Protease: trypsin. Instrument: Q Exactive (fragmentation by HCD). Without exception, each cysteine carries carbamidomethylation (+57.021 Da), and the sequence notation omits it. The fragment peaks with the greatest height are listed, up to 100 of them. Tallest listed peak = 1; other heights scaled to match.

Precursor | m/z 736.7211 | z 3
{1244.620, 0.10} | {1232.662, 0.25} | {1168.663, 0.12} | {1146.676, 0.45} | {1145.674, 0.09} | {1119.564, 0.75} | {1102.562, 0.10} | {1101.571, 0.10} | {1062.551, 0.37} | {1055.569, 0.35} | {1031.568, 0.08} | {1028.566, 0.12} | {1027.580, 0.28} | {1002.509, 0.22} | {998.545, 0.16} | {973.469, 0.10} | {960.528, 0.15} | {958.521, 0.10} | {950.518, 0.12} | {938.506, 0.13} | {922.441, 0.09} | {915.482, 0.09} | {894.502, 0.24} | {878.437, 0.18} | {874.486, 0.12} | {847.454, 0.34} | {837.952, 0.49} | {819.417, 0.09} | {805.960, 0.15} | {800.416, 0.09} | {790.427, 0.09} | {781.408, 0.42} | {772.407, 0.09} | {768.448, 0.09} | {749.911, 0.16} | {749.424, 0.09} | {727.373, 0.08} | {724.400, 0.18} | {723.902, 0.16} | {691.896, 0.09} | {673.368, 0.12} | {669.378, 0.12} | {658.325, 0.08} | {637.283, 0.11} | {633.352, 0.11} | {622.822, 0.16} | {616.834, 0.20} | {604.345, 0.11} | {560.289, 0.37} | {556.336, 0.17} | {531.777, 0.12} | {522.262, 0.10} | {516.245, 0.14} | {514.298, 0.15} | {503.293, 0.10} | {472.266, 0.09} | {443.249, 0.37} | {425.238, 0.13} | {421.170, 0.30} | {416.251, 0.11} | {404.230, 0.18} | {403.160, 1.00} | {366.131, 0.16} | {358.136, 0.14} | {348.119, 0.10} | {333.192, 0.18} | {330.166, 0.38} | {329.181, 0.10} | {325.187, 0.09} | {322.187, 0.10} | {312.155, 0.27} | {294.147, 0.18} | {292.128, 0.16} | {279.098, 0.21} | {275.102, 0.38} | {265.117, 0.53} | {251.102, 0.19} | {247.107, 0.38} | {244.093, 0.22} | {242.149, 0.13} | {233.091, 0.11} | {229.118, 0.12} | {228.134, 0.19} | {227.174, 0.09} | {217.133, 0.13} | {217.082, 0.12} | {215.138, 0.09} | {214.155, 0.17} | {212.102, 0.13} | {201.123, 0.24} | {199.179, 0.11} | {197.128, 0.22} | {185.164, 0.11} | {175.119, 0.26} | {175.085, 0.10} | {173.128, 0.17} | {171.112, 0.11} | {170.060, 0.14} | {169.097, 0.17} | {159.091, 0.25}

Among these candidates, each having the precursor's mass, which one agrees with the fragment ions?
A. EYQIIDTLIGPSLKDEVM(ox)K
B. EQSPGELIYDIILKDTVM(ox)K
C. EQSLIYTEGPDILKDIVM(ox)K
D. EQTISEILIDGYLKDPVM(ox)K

Result: A, EYQIIDTLIGPSLKDEVM(ox)K. b and y ion matches: 16 for A, 1 for B, 3 for C and 2 for D.

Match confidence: confident
Assigned peaks: 403.160 [b3-H2O], 1119.564 [y10], 265.117 [a2], 837.952 [y15^2], 781.408 [y14^2], 275.102 [b2-H2O], 330.166 [internal IDT], 560.289 [y10^2], 443.249 [internal IIDT], 1062.551 [y9], 1055.569 [y10-CH4SO], 421.170 [b3], 312.155 [internal IDT-H2O], 1232.662 [y11], 894.502 [y16^2], 616.834 [y11^2], 724.400 [y13^2+i], 294.147 [y2], 723.902 [y13^2], 998.545 [y9-CH4SO], 516.245 [b4-H2O], 531.777 [y9^2], 673.368 [y12^2], 1168.663 [y11-CH4SO], 637.283 [y5], 958.521 [y17^2], 522.262 [y4], 1102.562 [y10-NH3], 1101.571 [y10-H2O], 772.407 [y14-H2O^2], 691.896 [y13-CH4SO^2]